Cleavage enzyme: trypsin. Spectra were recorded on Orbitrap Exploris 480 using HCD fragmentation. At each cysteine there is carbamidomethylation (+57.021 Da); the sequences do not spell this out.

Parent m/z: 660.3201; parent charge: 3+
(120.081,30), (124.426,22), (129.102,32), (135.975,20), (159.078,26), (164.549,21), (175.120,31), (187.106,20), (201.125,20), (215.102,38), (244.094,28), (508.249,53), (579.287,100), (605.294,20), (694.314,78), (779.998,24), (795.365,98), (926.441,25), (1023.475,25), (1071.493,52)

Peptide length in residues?
It has 17 residues.

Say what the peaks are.
175.120	y1
508.249	y4
579.287	y5
694.314	y6
795.365	y7
1023.475	y9
215.102	b2
1071.493	b9
187.106	a2
244.094	int. DQ
120.081	imm. F

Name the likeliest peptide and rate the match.
* VDQDKLEQDLTDAGFER: strong

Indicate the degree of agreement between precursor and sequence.
Using the theoretical m/z of 660.3166, one obtains an error of +5.3 ppm.